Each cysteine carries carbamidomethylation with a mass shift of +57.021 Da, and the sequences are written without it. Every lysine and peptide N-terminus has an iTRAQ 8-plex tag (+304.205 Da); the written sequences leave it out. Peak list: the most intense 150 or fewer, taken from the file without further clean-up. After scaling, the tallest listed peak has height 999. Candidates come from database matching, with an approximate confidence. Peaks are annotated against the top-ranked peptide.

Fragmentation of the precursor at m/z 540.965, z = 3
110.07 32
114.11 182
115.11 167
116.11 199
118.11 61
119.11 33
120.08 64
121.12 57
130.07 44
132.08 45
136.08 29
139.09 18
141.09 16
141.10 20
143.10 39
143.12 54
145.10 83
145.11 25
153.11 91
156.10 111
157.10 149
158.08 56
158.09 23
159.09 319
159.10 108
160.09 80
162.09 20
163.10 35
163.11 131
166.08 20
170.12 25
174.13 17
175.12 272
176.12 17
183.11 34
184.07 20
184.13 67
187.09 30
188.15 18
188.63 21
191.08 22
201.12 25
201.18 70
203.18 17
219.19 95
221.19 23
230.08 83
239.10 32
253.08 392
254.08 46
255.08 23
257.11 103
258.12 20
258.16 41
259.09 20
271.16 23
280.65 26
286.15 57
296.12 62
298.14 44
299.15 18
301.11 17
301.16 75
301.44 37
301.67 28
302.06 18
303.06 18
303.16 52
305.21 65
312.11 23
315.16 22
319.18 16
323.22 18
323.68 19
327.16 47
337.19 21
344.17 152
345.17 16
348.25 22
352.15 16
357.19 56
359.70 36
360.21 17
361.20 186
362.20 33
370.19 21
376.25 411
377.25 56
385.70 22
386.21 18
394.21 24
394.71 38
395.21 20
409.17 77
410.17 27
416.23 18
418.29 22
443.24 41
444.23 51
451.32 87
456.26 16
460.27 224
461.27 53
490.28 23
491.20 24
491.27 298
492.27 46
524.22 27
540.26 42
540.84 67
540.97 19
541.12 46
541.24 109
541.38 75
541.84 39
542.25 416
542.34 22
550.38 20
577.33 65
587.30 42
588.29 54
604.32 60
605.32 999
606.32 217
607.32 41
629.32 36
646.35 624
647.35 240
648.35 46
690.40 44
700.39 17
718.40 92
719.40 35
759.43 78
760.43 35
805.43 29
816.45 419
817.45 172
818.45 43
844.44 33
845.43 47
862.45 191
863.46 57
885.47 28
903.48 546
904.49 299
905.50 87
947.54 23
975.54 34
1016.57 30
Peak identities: 175.12 [y1 +R] | 361.20 [y2 +W] | 460.27 [y3 +V] | 646.35 [y4 +W] | 323.68 [y4^2] | 759.43 [y5 +I] | 816.45 [y6 +G] | 903.48 [y7 +S] | 1016.57 [y8 +I] | 376.25 [b1 +A] | 491.27 [b2 +N[+0.9840]] | 605.32 [b3 +N] | 718.40 [b4 +I] | 805.43 [b5 +S] | 862.45 [b6 +G] | 975.54 [b7 +I] | 158.09 [y1-NH3] | 344.17 [y2-NH3] | 443.24 [y3-NH3] | 629.32 [y4-NH3] | 315.16 [y4-NH3^2] | 885.47 [y7-H2O] | 588.29 [b3-NH3] | 700.39 [b4-H2O] | 844.44 [b6-H2O] | 845.43 [b6-NH3] | 348.25 [a1] | 577.33 [a3] | 540.97 [precursor^3] | 183.11 [int(IS-H2O)] | 201.12 [int(IS)] | 230.08 [int(N[+0.9840]N)] | 258.16 [int(WV-CO)] | 286.15 [int(WV)] | 357.19 [int(GIW)] | 444.23 [int(SGIW)] | 159.09 [imm(W)] | 114.11 [reporter] | 115.11 [reporter] | 116.11 [reporter] | 118.11 [reporter] | 119.11 [reporter] | 121.12 [reporter] | 176.12 [y1+i] | 362.20 [y2+i] | 377.25 [b1+i] | 461.27 [y3+i] | 606.32 [b3+i] | 607.32 [b3+2i] | 647.35 [y4+i] | 648.35 [y4+2i] | 760.43 [y5+i] | 817.45 [y6+i] | 818.45 [y6+2i] | 863.46 [b6+i] | 904.49 [y7+i] | 905.50 [y7+2i]
Leading candidate: AN[+0.9840]NISGIWVWR [0.98]
Modified residues: deamidation on N2
Theoretical neutral mass: 1619.8727 Da
Explained intensity: 63%
Bond coverage: 10 of 10
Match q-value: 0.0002
From protein: Elongation factor 1-gamma (C7M84_022687, A0A3R7NDA8)
Taxon: Penaeus vannamei
Measured neutral mass: 1619.873 Da

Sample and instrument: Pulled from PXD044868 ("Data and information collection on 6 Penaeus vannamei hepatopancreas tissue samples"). The sample was prepared from Penaeus vannamei. Experimental condition: material: hepatopancreas; treatment: white spot syndrome virus infection; time: 12 h post infection. The digest was prepared with trypsin. The instrument in this experiment was Q Exactive HF.